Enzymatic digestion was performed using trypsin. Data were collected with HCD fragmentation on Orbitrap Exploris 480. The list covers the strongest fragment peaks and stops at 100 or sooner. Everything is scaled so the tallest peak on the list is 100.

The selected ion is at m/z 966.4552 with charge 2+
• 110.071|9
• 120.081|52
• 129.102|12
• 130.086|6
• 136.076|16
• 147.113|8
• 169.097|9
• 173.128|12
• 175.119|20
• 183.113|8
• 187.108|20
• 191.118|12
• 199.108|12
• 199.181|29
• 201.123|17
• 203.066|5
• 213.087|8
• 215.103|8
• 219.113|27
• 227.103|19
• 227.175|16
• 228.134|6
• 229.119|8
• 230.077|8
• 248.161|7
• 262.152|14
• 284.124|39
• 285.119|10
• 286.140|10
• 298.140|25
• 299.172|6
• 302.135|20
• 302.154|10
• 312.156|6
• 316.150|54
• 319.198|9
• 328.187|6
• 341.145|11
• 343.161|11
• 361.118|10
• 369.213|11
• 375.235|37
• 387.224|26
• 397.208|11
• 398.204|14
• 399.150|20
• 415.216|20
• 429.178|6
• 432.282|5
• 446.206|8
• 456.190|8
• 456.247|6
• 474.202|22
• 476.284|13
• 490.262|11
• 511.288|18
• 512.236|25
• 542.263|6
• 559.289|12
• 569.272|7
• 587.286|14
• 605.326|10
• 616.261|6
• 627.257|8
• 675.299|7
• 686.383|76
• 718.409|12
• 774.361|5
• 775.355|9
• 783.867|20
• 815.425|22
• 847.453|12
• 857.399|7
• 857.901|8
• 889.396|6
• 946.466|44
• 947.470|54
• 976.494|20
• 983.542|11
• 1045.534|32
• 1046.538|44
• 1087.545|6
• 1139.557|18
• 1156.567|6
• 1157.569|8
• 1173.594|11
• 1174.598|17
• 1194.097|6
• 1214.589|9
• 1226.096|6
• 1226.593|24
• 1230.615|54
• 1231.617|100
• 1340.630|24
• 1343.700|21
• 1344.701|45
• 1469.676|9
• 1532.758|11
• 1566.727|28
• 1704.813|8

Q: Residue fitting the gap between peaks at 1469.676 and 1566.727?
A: The interval measures 97.051 and matches proline (P), residue mass 97.053.

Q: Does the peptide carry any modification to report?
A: No reportable modification.

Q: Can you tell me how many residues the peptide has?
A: Number of residues: 16.

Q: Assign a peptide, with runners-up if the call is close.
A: FAFPENSYEELESLTR, 0.99

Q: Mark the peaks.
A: 120.081: imm(F); 1566.727: y13; 219.113: b2; 1226.593: y10; 1340.630: y11; 175.119: y1; 783.867: y13++; 976.494: y8; 1139.557: y9; 136.076: imm(Y); 476.284: y4; 847.453: y7; 191.118: a2; 718.409: y6; 605.326: y5; 1469.676: y12; 857.901: y14++ isotope; 857.399: y14++